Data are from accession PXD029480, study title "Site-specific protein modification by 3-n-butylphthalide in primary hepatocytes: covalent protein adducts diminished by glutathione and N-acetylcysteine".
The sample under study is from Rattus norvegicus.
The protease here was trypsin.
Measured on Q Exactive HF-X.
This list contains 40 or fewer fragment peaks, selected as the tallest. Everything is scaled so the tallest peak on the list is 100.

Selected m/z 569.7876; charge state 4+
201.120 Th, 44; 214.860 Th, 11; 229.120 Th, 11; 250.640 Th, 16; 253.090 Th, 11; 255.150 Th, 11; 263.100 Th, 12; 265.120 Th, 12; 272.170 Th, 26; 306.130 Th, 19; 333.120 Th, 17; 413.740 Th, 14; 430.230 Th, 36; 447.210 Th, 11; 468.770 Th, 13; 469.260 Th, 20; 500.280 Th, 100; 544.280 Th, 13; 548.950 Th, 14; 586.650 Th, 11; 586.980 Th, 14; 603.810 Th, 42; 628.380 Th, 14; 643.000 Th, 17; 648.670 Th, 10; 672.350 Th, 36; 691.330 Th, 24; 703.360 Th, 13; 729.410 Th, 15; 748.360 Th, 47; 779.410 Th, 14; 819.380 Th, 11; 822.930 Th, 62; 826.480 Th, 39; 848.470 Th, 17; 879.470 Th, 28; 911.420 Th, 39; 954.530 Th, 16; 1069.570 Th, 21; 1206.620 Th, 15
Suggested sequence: NAM(+15.99)WLSTIHHDQPTKPLDR, 99%
Chemical formula: C99H154N30O30S
Mass error: +2.0 ppm
Share of listed intensity explained: 58%
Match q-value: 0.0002
Fragment ions:
- 229.120: internal LD
- 250.640: y4++
- 333.120: b3
- 413.740: y7++
- 468.770: y8-H2O++
- 469.260: y8-NH3++
- 500.280: y4
- 548.950: y14+++
- 586.650: y15+++
- 586.980: y15+++ isotope
- 603.810: y10++
- 628.380: y5
- 648.670: y16+++
- 672.350: y11++
- 779.410: y13++
- 822.930: y14++
- 826.480: y7
- 879.470: y15++
- 954.530: y8
- 1069.570: y9
- 1206.620: y10